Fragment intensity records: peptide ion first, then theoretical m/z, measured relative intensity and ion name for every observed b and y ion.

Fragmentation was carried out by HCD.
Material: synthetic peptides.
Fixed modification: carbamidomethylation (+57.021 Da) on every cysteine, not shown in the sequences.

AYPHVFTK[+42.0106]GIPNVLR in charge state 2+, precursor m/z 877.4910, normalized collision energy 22
mz:175.119 ab:4 (y1)
mz:288.203 ab:3 (y2)
mz:469.219 ab:5 (b4)
mz:568.288 ab:14 (b5)
mz:598.367 ab:20 (y5)
mz:715.356 ab:4 (b6)
mz:760.441 ab:100 (y13++)
mz:768.473 ab:8 (y7)
mz:816.404 ab:1 (b7)
mz:841.972 ab:2 (y14++)
mz:938.578 ab:2 (y8)
mz:986.509 ab:6 (b8)
mz:1039.626 ab:5 (y9)
mz:1043.531 ab:2 (b9)
mz:1156.615 ab:15 (b10)
mz:1186.694 ab:19 (y10)
mz:1285.763 ab:6 (y11)
mz:1422.822 ab:1 (y12)
mz:1519.874 ab:1 (y13)

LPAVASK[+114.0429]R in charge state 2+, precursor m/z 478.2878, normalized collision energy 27
mz:175.119 ab:1 (y1)
mz:211.144 ab:9 (b2)
mz:282.181 ab:9 (b3)
mz:373.219 ab:2 (y6++)
mz:381.250 ab:4 (b4)
mz:417.257 ab:2 (y2)
mz:421.746 ab:100 (y7++)
mz:452.287 ab:2 (b5)
mz:504.289 ab:9 (y3)
mz:575.326 ab:28 (y4)
mz:674.394 ab:19 (y5)
mz:745.432 ab:30 (y6)
mz:842.484 ab:9 (y7)

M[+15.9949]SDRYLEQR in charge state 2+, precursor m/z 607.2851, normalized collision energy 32
mz:175.119 ab:31 (y1)
mz:303.178 ab:100 (y2)
mz:432.220 ab:12 (y3)
mz:432.738 ab:62 (y6++)
mz:533.767 ab:12 (y8++)
mz:545.304 ab:12 (y4)
mz:708.367 ab:19 (y5)
mz:911.393 ab:38 (b7)
mz:1039.451 ab:12 (b8)

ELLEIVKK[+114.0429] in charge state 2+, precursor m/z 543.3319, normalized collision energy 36
mz:243.134 ab:100 (b2)
mz:261.156 ab:40 (y1)
mz:356.218 ab:26 (b3)
mz:389.251 ab:93 (y2)
mz:485.261 ab:5 (b4)
mz:488.319 ab:56 (y3)
mz:601.403 ab:43 (y4)
mz:730.446 ab:39 (y5)
mz:843.530 ab:24 (y6)

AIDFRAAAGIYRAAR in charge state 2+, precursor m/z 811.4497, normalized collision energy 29
mz:175.119 ab:5 (y1)
mz:300.155 ab:2 (b3)
mz:317.193 ab:2 (y3)
mz:603.325 ab:3 (b5)
mz:653.357 ab:26 (b12++)
mz:661.876 ab:100 (y12++)
mz:688.875 ab:2 (b13++)
mz:719.389 ab:3 (y13++)
mz:724.394 ab:9 (b14++)
mz:986.542 ab:2 (b10)
mz:1019.574 ab:3 (y10)
mz:1447.781 ab:1 (b14)

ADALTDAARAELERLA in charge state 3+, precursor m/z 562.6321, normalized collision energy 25
mz:187.071 ab:13 (b2)
mz:258.108 ab:21 (b3)
mz:371.193 ab:5 (b4)
mz:472.240 ab:2 (b5)
mz:479.277 ab:1 (y8++)
mz:514.796 ab:3 (y9++)
mz:550.315 ab:8 (y10++)
mz:601.367 ab:2 (y5)
mz:607.828 ab:23 (y11++)
mz:658.352 ab:100 (y12++)
mz:714.894 ab:31 (y13++)
mz:750.412 ab:35 (y14++)
mz:807.926 ab:7 (y15++)

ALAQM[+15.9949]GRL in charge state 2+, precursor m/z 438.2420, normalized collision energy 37
mz:132.102 ab:6 (y1)
mz:185.128 ab:77 (b2)
mz:256.166 ab:6 (b3)
mz:288.203 ab:4 (y2)
mz:310.663 ab:8 (y5++)
mz:345.224 ab:38 (y3)
mz:346.181 ab:4 (y6++)
mz:402.723 ab:4 (y7++)
mz:492.260 ab:48 (y4)
mz:620.318 ab:38 (y5)
mz:691.356 ab:100 (y6)
mz:804.440 ab:2 (y7)

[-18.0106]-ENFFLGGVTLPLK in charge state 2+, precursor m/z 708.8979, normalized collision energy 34
mz:147.113 ab:12 (y1)
mz:226.082 ab:4 (b2)
mz:260.197 ab:6 (y2)
mz:357.250 ab:100 (y3)
mz:373.151 ab:91 (b3)
mz:470.334 ab:12 (y4)
mz:520.219 ab:33 (b4)
mz:571.381 ab:11 (y5)
mz:633.303 ab:8 (b5)
mz:670.450 ab:4 (y6)
mz:690.325 ab:5 (b6)
mz:727.471 ab:11 (y7)
mz:747.346 ab:3 (b7)
mz:784.493 ab:69 (y8)
mz:897.577 ab:23 (y9)
mz:1044.645 ab:4 (y10)

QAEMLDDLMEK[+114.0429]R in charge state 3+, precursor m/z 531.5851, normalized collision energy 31
mz:175.119 ab:13 (y1)
mz:200.103 ab:6 (b2)
mz:209.132 ab:1 (y2++)
mz:273.653 ab:1 (y3++)
mz:329.146 ab:8 (b3)
mz:339.174 ab:12 (y4++)
mz:395.716 ab:8 (y5++)
mz:417.257 ab:31 (y2)
mz:453.229 ab:4 (y6++)
mz:460.186 ab:6 (b4)
mz:510.743 ab:7 (y7++)
mz:546.299 ab:79 (y3)
mz:567.285 ab:13 (y8++)
mz:573.270 ab:6 (b5)
mz:632.805 ab:7 (y9++)
mz:677.340 ab:100 (y4)
mz:688.297 ab:6 (b6)
mz:697.326 ab:2 (y10++)
mz:732.845 ab:2 (y11++)
mz:790.424 ab:13 (y5)
mz:803.324 ab:19 (b7)
mz:905.451 ab:13 (y6)
mz:916.408 ab:2 (b8)
mz:1020.478 ab:16 (y7)
mz:1133.562 ab:3 (y8)

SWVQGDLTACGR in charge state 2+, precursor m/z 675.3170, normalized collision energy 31
mz:175.119 ab:5 (y1)
mz:232.140 ab:4 (y2)
mz:274.119 ab:100 (b2)
mz:373.187 ab:11 (b3)
mz:392.171 ab:7 (y3)
mz:463.208 ab:12 (y4)
mz:489.227 ab:2 (y9++)
mz:501.246 ab:1 (b4)
mz:538.761 ab:2 (y10++)
mz:564.256 ab:19 (y5)
mz:677.340 ab:26 (y6)
mz:792.367 ab:12 (y7)
mz:849.388 ab:77 (y8)
mz:977.447 ab:62 (y9)
mz:1076.515 ab:40 (y10)

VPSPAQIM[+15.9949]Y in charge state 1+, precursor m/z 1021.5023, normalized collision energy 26
mz:197.128 ab:4 (b2)
mz:284.160 ab:2 (b3)
mz:329.117 ab:6 (y2)
mz:381.213 ab:1 (b4)
mz:442.201 ab:8 (y3)
mz:452.250 ab:10 (b5)
mz:570.259 ab:9 (y4)
mz:580.309 ab:47 (b6)
mz:641.296 ab:2 (y5)
mz:693.393 ab:84 (b7)
mz:738.349 ab:100 (y6)
mz:825.381 ab:24 (y7)
mz:840.428 ab:48 (b8)
mz:922.434 ab:32 (y8)

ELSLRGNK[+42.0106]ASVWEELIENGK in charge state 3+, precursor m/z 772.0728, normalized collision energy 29
mz:147.113 ab:6 (y1)
mz:204.134 ab:18 (y2)
mz:243.134 ab:17 (b2)
mz:318.177 ab:38 (y3)
mz:447.220 ab:50 (y4)
mz:470.764 ab:33 (b8++)
mz:506.283 ab:22 (b9++)
mz:549.799 ab:22 (b10++)
mz:559.280 ab:17 (y9++)
mz:560.304 ab:59 (y5)
mz:599.333 ab:16 (b11++)
mz:656.373 ab:4 (b6)
mz:673.388 ab:40 (y6)
mz:692.373 ab:22 (b12++)
mz:756.894 ab:13 (b13++)
mz:770.416 ab:28 (b7)
mz:802.430 ab:76 (y7)
mz:821.415 ab:12 (b14++)
mz:931.473 ab:69 (y8)
mz:940.521 ab:18 (b8)
mz:1011.558 ab:32 (b9)
mz:1036.542 ab:30 (y18++)
mz:1098.590 ab:39 (b10)
mz:1117.552 ab:100 (y9)
mz:1197.659 ab:88 (b11)
mz:1216.621 ab:19 (y10)
mz:1303.653 ab:15 (y11)
mz:1383.738 ab:4 (b12)